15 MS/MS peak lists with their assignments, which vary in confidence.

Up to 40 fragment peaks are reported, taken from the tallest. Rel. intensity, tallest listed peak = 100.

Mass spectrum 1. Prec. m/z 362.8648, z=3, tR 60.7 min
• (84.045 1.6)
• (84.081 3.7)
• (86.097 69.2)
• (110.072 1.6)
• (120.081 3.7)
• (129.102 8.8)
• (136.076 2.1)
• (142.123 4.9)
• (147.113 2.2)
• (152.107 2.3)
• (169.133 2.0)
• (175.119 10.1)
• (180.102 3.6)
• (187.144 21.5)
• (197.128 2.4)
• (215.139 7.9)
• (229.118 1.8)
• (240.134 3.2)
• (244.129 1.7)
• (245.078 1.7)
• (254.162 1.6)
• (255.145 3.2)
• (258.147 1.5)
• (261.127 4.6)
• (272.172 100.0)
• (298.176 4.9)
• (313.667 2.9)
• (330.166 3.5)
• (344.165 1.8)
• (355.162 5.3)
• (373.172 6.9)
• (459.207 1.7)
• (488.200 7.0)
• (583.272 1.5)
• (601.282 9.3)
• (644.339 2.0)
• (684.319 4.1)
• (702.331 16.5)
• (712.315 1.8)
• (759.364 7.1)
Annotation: [(175.119, "y1"), (272.172, "y2"), (258.147, "y4^2"), (644.339, "y5"), (759.364, "y6"), (215.139, "b2"), (254.162, "y2-H2O"), (255.145, "y2-NH3"), (313.667, "y5-H2O^2"), (197.128, "b2-H2O"), (187.144, "a2"), (229.118, "LD internal"), (244.129, "KD internal"), (245.078, "DE internal"), (330.166, "TLD internal"), (355.162, "DEK-H2O internal"), (373.172, "DEK internal"), (459.207, "TLDE internal"), (488.200, "DEKD internal"), (84.045, "immonium E-H2O"), (84.081, "immonium K-NH3"), (86.097, "immonium L/I")]
Proposed sequence: LTLDEKDPR, almost certain
Intensity explained: 77%
Termini: one end was not made by the enzyme
Order taken from the database: L1-T2, K6-D7

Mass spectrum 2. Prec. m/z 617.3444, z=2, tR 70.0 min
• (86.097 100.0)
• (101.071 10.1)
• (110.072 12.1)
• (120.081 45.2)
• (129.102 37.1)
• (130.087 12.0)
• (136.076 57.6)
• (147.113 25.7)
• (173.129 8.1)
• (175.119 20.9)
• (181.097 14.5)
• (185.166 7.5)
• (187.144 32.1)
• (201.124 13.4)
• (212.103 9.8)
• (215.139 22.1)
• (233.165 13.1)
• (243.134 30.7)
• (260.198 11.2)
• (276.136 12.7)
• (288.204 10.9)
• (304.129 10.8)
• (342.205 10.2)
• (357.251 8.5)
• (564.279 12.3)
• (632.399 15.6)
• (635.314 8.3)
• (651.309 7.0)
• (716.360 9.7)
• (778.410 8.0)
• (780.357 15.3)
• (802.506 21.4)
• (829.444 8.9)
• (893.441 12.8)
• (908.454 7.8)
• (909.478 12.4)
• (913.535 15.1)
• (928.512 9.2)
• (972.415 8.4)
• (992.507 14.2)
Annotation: [(147.113, "y1"), (260.198, "y2"), (632.399, "y6"), (802.506, "y8"), (304.129, "b3"), (129.102, "y1-H2O"), (130.087, "y1-NH3"), (913.535, "y9-NH3"), (276.136, "a3"), (86.097, "immonium L/I"), (101.071, "immonium Q"), (136.076, "immonium Y")]
Proposed sequence: GT[Dehydrated]YQGLTATVLK, about even

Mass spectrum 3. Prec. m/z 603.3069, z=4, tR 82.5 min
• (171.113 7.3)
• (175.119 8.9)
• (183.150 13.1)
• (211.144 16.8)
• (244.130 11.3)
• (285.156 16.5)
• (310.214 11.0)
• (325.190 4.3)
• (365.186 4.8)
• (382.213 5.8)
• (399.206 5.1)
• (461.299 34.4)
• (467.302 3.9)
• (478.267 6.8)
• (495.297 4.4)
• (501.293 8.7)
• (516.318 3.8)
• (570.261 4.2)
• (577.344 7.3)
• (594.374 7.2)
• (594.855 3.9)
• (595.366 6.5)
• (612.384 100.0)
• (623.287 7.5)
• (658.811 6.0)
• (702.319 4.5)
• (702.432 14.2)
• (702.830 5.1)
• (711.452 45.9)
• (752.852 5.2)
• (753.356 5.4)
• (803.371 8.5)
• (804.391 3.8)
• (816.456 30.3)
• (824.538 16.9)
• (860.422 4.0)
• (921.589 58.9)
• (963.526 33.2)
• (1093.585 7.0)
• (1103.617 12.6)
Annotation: [(175.119, "y1"), (399.206, "y6^2"), (623.287, "y10^2"), (658.811, "y11^2"), (702.319, "y12^2"), (752.852, "y13^2"), (803.371, "y14^2"), (753.356, "y13^2+i")]
Proposed sequence: QFGFIVLTTSAGIM[Dioxidation]DHEEARR, about even

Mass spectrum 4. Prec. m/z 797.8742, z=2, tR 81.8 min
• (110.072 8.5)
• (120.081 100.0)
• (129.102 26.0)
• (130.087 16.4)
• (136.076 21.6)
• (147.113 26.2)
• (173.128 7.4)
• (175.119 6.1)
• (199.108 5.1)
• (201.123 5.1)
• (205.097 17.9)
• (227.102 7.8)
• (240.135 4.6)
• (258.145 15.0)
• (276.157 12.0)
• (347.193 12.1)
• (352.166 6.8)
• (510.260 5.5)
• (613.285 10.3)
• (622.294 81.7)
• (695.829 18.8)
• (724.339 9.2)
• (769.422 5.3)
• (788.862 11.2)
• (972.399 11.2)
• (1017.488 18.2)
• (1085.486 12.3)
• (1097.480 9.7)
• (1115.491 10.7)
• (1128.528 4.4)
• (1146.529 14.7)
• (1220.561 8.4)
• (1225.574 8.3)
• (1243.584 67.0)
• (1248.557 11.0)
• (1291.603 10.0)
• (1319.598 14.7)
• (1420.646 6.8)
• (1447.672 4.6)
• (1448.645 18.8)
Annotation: [(147.113, "y1"), (276.157, "y2"), (347.193, "y3"), (510.260, "y4"), (1146.529, "y10"), (1243.584, "y11"), (622.294, "y11^2"), (695.829, "y12^2"), (1447.672, "y13"), (724.339, "y13^2"), (205.097, "b2"), (352.166, "b3"), (1085.486, "b10"), (1248.557, "b11"), (1319.598, "b12"), (1448.645, "b13"), (129.102, "y1-H2O"), (130.087, "y1-NH3"), (258.145, "y2-H2O"), (1128.528, "y10-H2O"), (1225.574, "y11-H2O"), (613.285, "y11-H2O^2"), (1220.561, "a11"), (1291.603, "a12"), (1420.646, "a13"), (788.862, "precursor-H2O^2"), (120.081, "immonium F"), (136.076, "immonium Y")]
Proposed sequence: FGFPEGSVELYAEK plus a sodium ion in place of a proton (+21.982 Da), site not determined, highly likely

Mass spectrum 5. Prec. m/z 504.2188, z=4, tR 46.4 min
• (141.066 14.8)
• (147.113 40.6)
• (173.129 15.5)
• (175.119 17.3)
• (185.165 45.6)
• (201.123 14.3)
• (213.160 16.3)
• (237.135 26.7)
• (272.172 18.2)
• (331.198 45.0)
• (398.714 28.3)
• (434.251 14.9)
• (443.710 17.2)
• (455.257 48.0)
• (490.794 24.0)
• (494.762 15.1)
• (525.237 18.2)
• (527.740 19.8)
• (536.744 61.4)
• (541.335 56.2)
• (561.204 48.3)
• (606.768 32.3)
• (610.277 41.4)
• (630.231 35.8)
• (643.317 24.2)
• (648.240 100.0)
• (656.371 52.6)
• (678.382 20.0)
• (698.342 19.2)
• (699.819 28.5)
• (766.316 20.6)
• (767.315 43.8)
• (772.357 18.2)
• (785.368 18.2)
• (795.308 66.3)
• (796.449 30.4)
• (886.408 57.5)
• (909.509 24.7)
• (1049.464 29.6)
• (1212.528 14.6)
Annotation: [(147.113, "y1"), (698.342, "y5"), (785.368, "y6"), (886.408, "y7"), (443.710, "y7^2"), (536.744, "y9^2"), (610.277, "y10^2"), (561.204, "b4"), (648.240, "b5"), (795.308, "b6"), (527.740, "y9-H2O^2"), (630.231, "b5-H2O"), (767.315, "a6")]
Proposed sequence: C[Carbamidomethyl]R[Methyl]DDSFFGETSHNYHK, less likely; alternatively C[Carbamidomethyl]RD[Methyl]DSFFGETSHNYHK, less likely; alternatively C[Carbamidomethyl]RDD[Methyl]SFFGETSHNYHK, less likely

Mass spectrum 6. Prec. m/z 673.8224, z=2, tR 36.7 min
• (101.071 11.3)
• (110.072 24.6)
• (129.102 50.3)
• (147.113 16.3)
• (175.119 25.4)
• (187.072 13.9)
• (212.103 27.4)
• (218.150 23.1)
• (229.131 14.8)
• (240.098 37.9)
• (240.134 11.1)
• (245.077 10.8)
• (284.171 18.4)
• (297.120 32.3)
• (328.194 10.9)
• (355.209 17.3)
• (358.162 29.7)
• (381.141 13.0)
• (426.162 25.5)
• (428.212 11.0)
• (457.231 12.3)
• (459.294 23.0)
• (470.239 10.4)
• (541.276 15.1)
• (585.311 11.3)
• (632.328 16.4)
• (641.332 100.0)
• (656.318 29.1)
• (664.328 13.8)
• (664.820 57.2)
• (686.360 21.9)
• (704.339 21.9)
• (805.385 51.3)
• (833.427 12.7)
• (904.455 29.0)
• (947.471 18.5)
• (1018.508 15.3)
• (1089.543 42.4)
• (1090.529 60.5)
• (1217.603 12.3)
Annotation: -
Proposed sequence: unknown

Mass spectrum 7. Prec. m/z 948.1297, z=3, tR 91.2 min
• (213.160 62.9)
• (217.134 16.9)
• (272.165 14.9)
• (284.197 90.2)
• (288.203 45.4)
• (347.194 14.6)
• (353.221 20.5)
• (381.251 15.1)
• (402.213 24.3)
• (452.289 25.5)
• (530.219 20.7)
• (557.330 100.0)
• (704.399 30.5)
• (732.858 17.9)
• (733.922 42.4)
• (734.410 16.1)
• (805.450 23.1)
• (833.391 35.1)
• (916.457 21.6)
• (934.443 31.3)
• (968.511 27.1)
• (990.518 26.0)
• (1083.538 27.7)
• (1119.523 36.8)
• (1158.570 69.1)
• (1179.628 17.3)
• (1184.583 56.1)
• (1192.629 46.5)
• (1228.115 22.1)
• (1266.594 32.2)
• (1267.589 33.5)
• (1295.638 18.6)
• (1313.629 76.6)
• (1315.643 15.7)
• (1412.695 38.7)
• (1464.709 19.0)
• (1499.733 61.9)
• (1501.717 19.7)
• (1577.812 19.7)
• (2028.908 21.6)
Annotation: [(833.391, "y8"), (934.443, "y9"), (1119.523, "y11"), (1266.594, "y12"), (990.518, "b9"), (402.213, "y3-H2O"), (1184.583, "b11-H2O"), (1267.589, "y12+i")]
Proposed sequence: SGPFGQLFRPDNFIFGQTGAGNNW[Oxidation]AK, less likely

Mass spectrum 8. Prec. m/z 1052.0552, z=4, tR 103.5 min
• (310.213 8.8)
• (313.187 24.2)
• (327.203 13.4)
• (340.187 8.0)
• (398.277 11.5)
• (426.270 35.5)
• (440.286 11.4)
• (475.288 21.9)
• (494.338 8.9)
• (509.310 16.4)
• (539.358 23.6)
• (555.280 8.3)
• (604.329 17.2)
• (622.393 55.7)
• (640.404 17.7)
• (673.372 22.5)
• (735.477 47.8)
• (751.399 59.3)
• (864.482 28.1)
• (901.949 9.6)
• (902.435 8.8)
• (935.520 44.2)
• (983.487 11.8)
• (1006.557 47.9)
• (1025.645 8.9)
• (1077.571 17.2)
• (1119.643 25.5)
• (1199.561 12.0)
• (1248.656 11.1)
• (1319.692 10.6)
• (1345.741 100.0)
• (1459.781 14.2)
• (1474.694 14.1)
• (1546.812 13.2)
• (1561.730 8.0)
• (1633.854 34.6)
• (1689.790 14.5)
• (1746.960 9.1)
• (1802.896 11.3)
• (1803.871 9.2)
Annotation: [(475.288, "y4"), (604.329, "y5"), (751.399, "y6"), (864.482, "y7"), (935.520, "y8"), (1006.557, "y9"), (1119.643, "y10"), (1345.741, "y12"), (673.372, "y12^2"), (1459.781, "y13"), (1546.812, "y14"), (1633.854, "y15"), (313.187, "b4"), (426.270, "b5"), (539.358, "b6"), (640.404, "b7"), (622.393, "b7-H2O"), (735.477, "b8-H2O"), (398.277, "a5"), (340.187, "IPE internal"), (555.280, "PEAEK internal")]
Proposed sequence: AVAALLTIPEAEKSPLM[Oxidation]SEFQSQISSNPELAAIFESIQK via the M+1 peak, highly likely
Intensity explained: 75%
Order taken from the database: A1-A4, I8-I24, P28-E29, S36-K39

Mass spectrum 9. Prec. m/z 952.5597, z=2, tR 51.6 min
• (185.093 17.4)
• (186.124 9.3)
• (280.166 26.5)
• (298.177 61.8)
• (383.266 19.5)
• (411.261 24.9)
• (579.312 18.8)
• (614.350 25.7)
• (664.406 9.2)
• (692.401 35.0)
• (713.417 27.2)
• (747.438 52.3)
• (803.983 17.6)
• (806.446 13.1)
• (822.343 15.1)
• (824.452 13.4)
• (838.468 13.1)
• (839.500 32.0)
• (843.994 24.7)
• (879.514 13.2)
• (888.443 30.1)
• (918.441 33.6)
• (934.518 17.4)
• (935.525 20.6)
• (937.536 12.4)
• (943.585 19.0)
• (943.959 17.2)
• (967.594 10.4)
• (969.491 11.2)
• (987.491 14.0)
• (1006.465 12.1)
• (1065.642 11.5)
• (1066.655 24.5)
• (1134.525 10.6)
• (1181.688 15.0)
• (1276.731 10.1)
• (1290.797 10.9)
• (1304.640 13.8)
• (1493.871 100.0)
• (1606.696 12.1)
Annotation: [(614.350, "y6"), (839.500, "y8"), (967.594, "y9"), (1066.655, "y10"), (1181.688, "y11"), (1493.871, "y14"), (747.438, "y14^2"), (803.983, "y15^2"), (185.093, "b2"), (298.177, "b3"), (411.261, "b4"), (838.468, "b8"), (937.536, "b9"), (843.994, "b16^2"), (879.514, "b17^2"), (280.166, "b3-H2O"), (383.266, "a4")]
Proposed sequence: PSILPSKDVKPKPIADAK, almost certain
Intensity explained: 56%
Order taken from the database: P1-S2, P5-K7, P11-K12, P13-D16

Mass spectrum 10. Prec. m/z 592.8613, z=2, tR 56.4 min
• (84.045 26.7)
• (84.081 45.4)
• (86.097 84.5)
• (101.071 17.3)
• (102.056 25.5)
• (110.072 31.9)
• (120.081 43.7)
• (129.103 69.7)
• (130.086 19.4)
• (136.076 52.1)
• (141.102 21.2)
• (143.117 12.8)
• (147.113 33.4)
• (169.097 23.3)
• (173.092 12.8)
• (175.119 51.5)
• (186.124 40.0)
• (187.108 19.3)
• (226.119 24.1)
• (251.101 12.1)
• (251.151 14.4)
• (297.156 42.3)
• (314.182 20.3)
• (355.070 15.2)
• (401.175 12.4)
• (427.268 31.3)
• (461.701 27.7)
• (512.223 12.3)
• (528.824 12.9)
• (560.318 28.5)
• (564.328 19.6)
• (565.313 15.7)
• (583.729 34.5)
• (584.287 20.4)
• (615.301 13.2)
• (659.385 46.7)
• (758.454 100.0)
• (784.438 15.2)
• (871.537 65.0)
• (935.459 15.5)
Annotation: [(175.119, "y1"), (560.318, "y5"), (659.385, "y6"), (758.454, "y7"), (871.537, "y8"), (314.182, "b3"), (427.268, "b4"), (297.156, "b3-NH3"), (101.071, "a1"), (186.124, "GK internal"), (84.081, "immonium K-NH3"), (86.097, "immonium L/I")]
Proposed sequence: [Carbamidomethyl]-AGKIVVNLTGR, about even; alternatively AGK[Carbamidomethyl]IVVNLTGR, less likely

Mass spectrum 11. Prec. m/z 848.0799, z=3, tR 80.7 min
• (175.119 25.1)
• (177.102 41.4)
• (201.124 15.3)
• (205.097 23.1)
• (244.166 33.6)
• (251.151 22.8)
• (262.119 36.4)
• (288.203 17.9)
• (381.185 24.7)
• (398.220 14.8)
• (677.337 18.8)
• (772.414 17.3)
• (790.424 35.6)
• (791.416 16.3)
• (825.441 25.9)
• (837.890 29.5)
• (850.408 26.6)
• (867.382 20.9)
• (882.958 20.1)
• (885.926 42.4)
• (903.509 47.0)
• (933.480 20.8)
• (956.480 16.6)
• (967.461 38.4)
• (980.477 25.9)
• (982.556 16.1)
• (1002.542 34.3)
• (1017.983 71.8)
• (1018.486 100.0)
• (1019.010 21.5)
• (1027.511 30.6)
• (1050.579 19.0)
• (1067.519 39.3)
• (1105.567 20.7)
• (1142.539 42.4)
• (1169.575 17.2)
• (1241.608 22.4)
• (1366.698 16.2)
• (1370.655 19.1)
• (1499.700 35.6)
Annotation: [(956.480, "y8"), (1027.511, "y9"), (1142.539, "y10"), (1241.608, "y11"), (1370.655, "y12"), (1499.700, "y13"), (850.408, "y15^2"), (885.926, "y16^2"), (967.461, "y17^2"), (1017.983, "y18^2"), (1067.519, "y19^2"), (205.097, "b2"), (262.119, "b3"), (177.102, "a2"), (201.124, "VT internal"), (1018.486, "y18^2+i")]
Proposed sequence: GFGFVTYATVEEVDAAM[Oxidation]NARP[Oxidation]HK, about even; alternatively GFGFVTYATVEEVDAAM[Oxidation]NARPH[Oxidation]K, less likely

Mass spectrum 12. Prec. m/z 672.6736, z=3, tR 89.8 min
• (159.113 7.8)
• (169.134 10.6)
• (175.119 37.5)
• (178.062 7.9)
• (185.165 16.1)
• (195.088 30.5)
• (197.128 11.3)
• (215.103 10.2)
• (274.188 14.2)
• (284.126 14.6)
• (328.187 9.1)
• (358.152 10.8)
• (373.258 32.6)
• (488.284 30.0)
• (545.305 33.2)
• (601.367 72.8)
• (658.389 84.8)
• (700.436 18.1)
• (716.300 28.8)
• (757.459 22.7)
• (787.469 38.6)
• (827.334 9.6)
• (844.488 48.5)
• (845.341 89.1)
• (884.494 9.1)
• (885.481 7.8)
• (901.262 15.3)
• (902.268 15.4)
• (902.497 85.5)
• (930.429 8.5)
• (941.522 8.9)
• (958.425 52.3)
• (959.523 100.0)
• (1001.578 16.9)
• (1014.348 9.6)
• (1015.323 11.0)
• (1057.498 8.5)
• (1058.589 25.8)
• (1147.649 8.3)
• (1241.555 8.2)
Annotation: [(175.119, "y1"), (274.188, "y2"), (373.258, "y3"), (545.305, "y4"), (658.389, "y5"), (757.459, "y6"), (844.488, "y7"), (959.523, "y8"), (1058.589, "y9"), (195.088, "b2"), (358.152, "b3"), (716.300, "b7"), (845.341, "b8"), (958.425, "b9"), (1057.498, "b10"), (827.334, "b8-H2O"), (1241.555, "b12-H2O"), (930.429, "a9"), (215.103, "VD internal"), (328.187, "LVD internal")]
Proposed sequence: GHYTEGAELVDSVLD[Carbamidomethyl]VVR, about even; alternatively GHYTEGAELVD[Carbamidomethyl]SVLDVVR, less likely

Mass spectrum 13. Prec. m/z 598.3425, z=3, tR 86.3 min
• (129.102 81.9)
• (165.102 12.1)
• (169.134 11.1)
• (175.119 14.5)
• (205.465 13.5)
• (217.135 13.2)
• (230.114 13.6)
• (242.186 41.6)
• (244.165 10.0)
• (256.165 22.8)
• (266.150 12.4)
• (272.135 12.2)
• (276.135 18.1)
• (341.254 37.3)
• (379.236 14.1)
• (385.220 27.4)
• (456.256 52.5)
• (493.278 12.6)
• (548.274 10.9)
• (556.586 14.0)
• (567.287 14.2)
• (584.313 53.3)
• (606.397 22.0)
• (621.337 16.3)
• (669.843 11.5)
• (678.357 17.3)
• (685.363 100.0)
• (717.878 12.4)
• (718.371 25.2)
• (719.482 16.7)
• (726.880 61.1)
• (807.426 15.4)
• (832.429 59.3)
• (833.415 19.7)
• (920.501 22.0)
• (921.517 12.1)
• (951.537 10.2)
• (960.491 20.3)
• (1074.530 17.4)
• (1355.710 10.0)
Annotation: [(175.119, "y1"), (272.135, "y2"), (385.220, "y3"), (456.256, "y4"), (584.313, "y5"), (685.363, "y6"), (832.429, "y7"), (960.491, "y8"), (1074.530, "y9"), (1355.710, "y12"), (678.357, "y12^2"), (726.880, "y13^2"), (242.186, "b2"), (341.254, "b3"), (606.397, "b6"), (719.482, "b7"), (567.287, "y5-NH3"), (669.843, "y12-NH3^2"), (717.878, "y13-H2O^2"), (718.371, "y13-NH3^2"), (230.114, "TQ internal"), (266.150, "PPA internal"), (276.135, "QF internal"), (379.236, "PPAI internal"), (493.278, "PPAIN internal"), (621.337, "PPAINQ internal")]
Proposed sequence: LKVPPAINQFTQALD[Dehydrated]R, highly likely
Intensity explained: 73%
Order taken from the database: L1-K2, P5-A6

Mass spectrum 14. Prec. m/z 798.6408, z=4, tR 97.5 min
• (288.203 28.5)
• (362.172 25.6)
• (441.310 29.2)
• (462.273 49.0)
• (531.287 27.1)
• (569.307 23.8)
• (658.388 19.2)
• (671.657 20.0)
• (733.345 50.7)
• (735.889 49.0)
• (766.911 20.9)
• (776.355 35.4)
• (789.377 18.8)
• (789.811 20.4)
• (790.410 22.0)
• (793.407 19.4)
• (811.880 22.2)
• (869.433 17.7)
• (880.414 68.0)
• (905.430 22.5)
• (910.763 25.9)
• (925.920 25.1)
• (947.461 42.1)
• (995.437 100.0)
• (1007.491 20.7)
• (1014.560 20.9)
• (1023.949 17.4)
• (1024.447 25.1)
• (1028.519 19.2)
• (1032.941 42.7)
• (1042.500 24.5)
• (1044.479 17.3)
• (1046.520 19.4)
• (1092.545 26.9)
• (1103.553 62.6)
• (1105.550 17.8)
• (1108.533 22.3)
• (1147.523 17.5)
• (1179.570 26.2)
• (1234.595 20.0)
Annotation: [(288.203, "y2"), (531.287, "y4"), (733.345, "y6"), (880.414, "y7"), (995.437, "y8"), (1108.533, "y9"), (1179.570, "y10"), (1032.941, "y18^2"), (462.273, "b4"), (658.388, "b6"), (1014.560, "b9"), (1042.500, "b19^2"), (776.355, "y13-H2O^2"), (1023.949, "y18-H2O^2"), (1024.447, "y18-NH3^2")]
Proposed sequence: GYKIPVIENLGATLDQFDAIDFSDNEIR with a potassium ion in place of a proton (+37.956 Da); the site is not settled, about even

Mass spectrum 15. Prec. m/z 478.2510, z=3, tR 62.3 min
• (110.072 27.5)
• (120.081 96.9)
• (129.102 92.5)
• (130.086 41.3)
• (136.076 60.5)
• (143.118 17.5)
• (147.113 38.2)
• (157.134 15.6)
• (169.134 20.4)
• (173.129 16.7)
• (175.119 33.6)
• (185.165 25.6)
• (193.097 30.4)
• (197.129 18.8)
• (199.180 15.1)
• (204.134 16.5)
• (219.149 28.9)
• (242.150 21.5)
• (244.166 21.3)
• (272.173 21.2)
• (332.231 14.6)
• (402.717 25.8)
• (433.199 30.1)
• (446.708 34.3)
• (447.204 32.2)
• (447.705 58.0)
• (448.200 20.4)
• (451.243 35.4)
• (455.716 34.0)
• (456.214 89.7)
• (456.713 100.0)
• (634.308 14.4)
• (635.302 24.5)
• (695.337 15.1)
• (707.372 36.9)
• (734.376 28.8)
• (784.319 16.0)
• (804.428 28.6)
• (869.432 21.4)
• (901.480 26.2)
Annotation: [(147.113, "y1"), (332.231, "y2"), (707.372, "y5"), (804.428, "y6"), (402.717, "y6^2"), (901.480, "y7"), (451.243, "y7^2"), (129.102, "y1-H2O"), (130.086, "y1-NH3"), (219.149, "a2"), (120.081, "immonium F"), (136.076, "immonium Y")]
Proposed sequence: VFDGIPPPYDK[Carbamidomethyl]K, about even

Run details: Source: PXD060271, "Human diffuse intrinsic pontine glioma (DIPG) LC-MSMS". The sample was taken from Homo sapiens. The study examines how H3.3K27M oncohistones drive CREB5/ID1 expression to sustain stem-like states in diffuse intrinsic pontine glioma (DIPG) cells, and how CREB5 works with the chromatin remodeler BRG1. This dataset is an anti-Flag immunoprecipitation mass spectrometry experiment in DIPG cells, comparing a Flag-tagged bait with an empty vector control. Whole cell lysates pulled down with anti-Flag affinity gel; eluates run on SDS-PAGE, Coomassie-stained, all bands excised and in-gel digested; LC-MS/MS on Q Exactive HF; proteins searched against human UniProt at 1% FDR. Proteolytic enzyme: trypsin. Acquisition: HCD on Q Exactive HF.